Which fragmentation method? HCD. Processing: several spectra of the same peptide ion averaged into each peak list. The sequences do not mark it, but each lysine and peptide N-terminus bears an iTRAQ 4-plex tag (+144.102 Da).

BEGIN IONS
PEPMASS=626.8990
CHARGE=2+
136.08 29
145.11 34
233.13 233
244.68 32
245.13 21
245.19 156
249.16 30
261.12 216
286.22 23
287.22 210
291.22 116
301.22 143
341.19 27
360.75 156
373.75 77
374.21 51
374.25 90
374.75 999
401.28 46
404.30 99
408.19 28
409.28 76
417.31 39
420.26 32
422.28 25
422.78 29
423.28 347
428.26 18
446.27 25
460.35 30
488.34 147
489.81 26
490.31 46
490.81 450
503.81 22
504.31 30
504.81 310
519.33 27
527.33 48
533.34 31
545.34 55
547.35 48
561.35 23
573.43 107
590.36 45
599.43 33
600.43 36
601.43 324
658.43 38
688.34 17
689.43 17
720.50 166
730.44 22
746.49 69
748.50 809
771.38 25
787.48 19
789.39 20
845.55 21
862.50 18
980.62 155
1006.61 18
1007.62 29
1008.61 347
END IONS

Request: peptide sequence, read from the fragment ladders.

At charge 2+, a precursor m/z of 626.8990 gives a neutral mass of 1251.783 Da.

Take a proton (1.007) as the start and read the b series from the N-terminus:
b1 417.31: +416.30 = K(+144.10) with the terminal +144.10
b2 488.34: +71.03 = A
b3 601.43: +113.09 = L/I
b4 748.50: +147.07 = F
b5 845.55: +97.05 = P
b6 1008.61: +163.06 = Y
From the last b ion to the whole peptide (MH+, less water): 226.17 = a mass that would fit L/I + L/I

Result: KALFPY[gap 226.17], incomplete where a mass is shown. Leu and Ile weigh the same, so both are written L.

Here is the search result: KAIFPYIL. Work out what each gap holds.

Gap 226.17 -> IL (226.168)
Calculated mass 1251.783 Da; observed 1251.783 Da.

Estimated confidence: high
Ions assigned:
136.08	imm(Y)
145.11	tag ion
233.13	internal-PY-CO
245.13	internal-FP
245.19	y2
261.12	internal-PY
374.21	internal-PYI
374.75	b4++
408.19	internal-FPY
417.31	b1
423.28	b5++
460.35	a2
488.34	b2
504.81	b6++
561.35	b7++
573.43	a3
601.43	b3
720.50	a4
748.50	b4
845.55	b5
980.62	a6
1008.61	b6